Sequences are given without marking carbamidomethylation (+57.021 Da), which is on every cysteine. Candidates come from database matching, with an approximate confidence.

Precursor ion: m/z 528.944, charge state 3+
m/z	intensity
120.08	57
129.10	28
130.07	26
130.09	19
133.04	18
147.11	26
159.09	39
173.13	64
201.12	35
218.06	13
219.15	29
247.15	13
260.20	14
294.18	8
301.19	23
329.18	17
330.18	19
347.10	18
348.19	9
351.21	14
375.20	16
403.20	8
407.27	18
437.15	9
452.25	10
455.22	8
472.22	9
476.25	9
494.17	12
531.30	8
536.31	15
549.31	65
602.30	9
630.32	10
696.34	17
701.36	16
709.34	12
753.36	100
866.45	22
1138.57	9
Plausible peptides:
1. VFTVGSGALGCEFLK	99%
Molecular formula: C72H113N17O21S
Calculated mass: 1583.8018 Da
Intensity explained: 70%
Backbone bonds with an ion: 10 of 14
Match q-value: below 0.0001
Residues whose order the peaks leave open: V1-F2, G5-A8
Fragment annotation:
  120.08 imm. F
  129.10 y1-H2O
  130.09 y1-NH3
  133.04 imm. C(cam)
  147.11 y1
  173.13 internal TV-CO
  201.12 internal TV
  218.06 internal GC
  219.15 a2
  247.15 b2
  260.20 y2
  329.18 internal SGAL
  330.18 b3-H2O
  347.10 internal GCE
  348.19 b3
  407.27 y3
  437.15 internal CEF
  494.17 internal GCEF
  536.31 y4
  630.32 b7-H2O
  696.34 y5
  701.36 b8-H2O
  753.36 y6
  866.45 y7
  1138.57 y11

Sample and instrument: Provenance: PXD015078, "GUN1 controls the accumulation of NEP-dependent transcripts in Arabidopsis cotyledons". Sample source (organism): Arabidopsis thaliana. Sample conditions: strain: Col-0; genotype: wild type; material: seedlings (cotyledons); treatment: lincomycin; time: 6 days after sowing; extract: soluble protein fraction. The protein sample was treated with trypsin for digestion. The mass spectrometer was Q Exactive.